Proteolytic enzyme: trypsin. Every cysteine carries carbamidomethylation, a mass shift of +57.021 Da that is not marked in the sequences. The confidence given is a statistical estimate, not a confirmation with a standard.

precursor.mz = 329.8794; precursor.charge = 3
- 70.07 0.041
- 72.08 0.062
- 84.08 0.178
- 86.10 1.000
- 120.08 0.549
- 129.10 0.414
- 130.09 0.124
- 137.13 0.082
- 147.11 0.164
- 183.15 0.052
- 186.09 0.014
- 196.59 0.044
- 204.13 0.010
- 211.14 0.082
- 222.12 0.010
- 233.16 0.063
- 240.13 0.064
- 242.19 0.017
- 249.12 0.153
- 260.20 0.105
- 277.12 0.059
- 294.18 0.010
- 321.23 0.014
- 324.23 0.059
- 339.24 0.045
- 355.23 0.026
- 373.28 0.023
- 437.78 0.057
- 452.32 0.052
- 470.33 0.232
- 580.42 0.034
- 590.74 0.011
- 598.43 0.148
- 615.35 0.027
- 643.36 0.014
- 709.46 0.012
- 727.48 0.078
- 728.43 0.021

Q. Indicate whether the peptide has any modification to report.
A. No, nothing to report.

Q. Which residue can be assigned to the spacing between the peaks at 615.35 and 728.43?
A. A difference of 113.08 is observed; it matches leucine or isoleucine (L/I), residue mass 113.08.

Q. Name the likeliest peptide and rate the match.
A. IFEKPILK, secure

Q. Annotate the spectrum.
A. 70.07 imm(P) | 84.08 imm(K-NH3) | 86.10 imm(L/I) | 120.08 imm(F) | 129.10 y1-H2O | 130.09 y1-NH3 | 147.11 y1 | 183.15 int. PI-CO | 211.14 int. PI | 233.16 a2 | 242.19 y2-H2O | 249.12 int. FE-CO | 260.20 y2 | 277.12 int. FE | 324.23 int. PIL | 339.24 int. KPI | 355.23 y6-H2O++ | 373.28 y3 | 437.78 y7++ | 452.32 y4-H2O | 470.33 y4 | 598.43 y5 | 615.35 b5 | 709.46 y6-H2O | 727.48 y6 | 728.43 b6